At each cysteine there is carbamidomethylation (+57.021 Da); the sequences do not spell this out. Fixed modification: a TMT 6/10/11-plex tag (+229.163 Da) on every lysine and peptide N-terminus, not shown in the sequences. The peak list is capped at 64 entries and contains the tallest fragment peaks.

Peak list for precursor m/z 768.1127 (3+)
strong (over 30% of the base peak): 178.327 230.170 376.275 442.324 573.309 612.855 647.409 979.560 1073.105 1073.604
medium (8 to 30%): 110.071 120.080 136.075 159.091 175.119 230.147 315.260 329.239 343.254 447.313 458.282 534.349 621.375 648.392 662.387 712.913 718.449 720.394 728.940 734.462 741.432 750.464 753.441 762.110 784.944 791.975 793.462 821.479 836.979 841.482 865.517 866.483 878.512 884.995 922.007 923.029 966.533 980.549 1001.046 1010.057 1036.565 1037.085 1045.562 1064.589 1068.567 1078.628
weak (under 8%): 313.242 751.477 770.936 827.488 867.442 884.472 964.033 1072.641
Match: LDDFFKVTGSLSSAK (prob. 0.99)
Modified residues: only the fixed ones | Formula: C97[13C]12H175N20[15N]3O30 | Calculated monoisotopic mass: 2301.3189 Da | Explained intensity: 49% | Backbone bonds with an ion: 14 of 14 | Source protein: Flap endonuclease 1 (FEN1, P39748) | Species: Homo sapiens | Measured neutral mass: 2301.316 Da
Matched peaks: immonium F 120.080, whole tag 230.170, a1 315.260, b1 343.254, y1 376.275, y2 447.313, b2 458.282, y3 534.349, b3 573.309, b6++ 612.855, y4 621.375, b7++ 662.387, b8++ 712.913, y10++ 718.449, y5 734.462, b9++ 741.432, parent-H2O+++ 762.110, b10++ 784.944, y11++ 791.975, b11++ 841.482, y12++ 865.517, b5 867.442, y7 878.512, b12++ 884.995, y13++ 923.029, b14++ 964.033, y8 979.560, y14++ 980.549, y9 1078.628

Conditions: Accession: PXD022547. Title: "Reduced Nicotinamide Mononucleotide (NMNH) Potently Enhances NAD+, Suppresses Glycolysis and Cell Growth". Species: Homo sapiens. Conditions of this sample: material: cultured cells. The enzyme used for digestion was trypsin. Mass spectrometer: Orbitrap Fusion Lumos. Fragmentation method: HCD.